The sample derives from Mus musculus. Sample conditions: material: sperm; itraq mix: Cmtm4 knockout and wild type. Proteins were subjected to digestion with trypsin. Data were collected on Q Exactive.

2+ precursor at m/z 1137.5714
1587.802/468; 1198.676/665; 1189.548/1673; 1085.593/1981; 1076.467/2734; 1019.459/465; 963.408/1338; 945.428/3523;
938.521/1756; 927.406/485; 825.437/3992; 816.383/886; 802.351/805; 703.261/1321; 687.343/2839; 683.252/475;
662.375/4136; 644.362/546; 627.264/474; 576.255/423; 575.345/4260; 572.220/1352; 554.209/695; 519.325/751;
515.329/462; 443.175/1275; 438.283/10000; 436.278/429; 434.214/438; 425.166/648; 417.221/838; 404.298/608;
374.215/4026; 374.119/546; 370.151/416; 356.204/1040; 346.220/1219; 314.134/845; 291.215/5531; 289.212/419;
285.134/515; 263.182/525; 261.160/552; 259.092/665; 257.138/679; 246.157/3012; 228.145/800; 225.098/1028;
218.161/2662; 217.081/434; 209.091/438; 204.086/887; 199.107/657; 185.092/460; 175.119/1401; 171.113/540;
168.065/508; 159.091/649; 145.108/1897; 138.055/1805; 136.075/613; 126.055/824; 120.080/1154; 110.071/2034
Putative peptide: [iTRAQ4plex]-TQPTDEEMLFIYSHFK[iTRAQ4plex] (secure)
Modifications: an iTRAQ 4-plex tag on the N-terminus and an iTRAQ 4-plex tag on K16
Precursor error: +0.0 ppm
Protein: Acyl-CoA-binding protein (Dbi, P31786)
What each peak is:
| m/z | ion |
|---|---|
| 291.215 | y1 |
| 438.283 | y2 |
| 575.345 | y3 |
| 662.375 | y4 |
| 825.437 | y5 |
| 938.521 | y6 |
| 1085.593 | y7 |
| 1198.676 | y8 |
| 1587.802 | y11 |
| 246.157 | b1 |
| 374.215 | b2 |
| 687.343 | b5 |
| 816.383 | b6 |
| 945.428 | b7 |
| 1076.467 | b8 |
| 1189.548 | b9 |
| 644.362 | y4-H2O |
| 356.204 | b2-H2O |
| 218.161 | a1 |
| 346.220 | a2 |
| 171.113 | internal PT-CO |
| 199.107 | internal PT |
| 217.081 | internal TD |
| 225.098 | internal SH |
| 257.138 | internal HF-CO |
| 259.092 | internal EE |
| 261.160 | internal LF |
| 285.134 | internal HF |
| 314.134 | internal PTD |
| 374.119 | internal DEE |
| 443.175 | internal PTDE |
| 572.220 | internal PTDEE |
| 703.261 | internal PTDEEM |
| 110.071 | H immonium |
| 120.080 | F immonium |
| 136.075 | Y immonium |
| 145.108 | tag ion |